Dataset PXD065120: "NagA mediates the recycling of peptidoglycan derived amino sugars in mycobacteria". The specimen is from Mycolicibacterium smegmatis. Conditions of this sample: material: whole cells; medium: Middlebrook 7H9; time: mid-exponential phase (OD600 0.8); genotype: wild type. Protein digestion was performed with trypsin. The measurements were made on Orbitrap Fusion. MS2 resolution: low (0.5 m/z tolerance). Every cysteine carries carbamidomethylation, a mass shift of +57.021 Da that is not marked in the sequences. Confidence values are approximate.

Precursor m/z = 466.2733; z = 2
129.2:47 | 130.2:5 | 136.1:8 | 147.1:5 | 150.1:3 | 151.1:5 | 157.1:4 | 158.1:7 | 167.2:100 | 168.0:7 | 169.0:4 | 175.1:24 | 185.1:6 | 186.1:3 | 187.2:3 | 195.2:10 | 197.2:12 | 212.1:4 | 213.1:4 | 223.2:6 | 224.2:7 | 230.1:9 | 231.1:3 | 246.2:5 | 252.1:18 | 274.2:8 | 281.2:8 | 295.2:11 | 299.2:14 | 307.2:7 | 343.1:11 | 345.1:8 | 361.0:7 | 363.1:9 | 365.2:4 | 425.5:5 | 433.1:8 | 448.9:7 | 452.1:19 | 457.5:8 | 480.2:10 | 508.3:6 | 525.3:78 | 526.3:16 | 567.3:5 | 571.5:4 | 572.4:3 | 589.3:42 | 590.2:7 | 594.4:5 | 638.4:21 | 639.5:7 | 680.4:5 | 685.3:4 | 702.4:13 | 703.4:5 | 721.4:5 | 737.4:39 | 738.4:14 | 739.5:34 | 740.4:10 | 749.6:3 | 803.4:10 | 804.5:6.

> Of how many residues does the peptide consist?
Length: 8 residues.

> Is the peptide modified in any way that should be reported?
Yes. What should be reported: oxidation on M5.

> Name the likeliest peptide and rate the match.
KTIPM[+15.9949]AVR (confident)

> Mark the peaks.
  175.1 y1
  274.2 y2
  345.1 y3
  589.3 y5
  295.2 y5^2+
  702.4 y6
  803.4 y7
  230.1 b2
  343.1 b3
  157.1 y1-18
  158.1 y1-17
  685.3 y6-17
  212.1 b2-18
  739.5 b7-18
  590.2 y5 M+1
  703.4 y6 M+1
  804.5 y7 M+1

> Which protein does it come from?
Luciferase-like oxidoreductase (MSMEI_3535, I7FMR4), residues 187 to 194.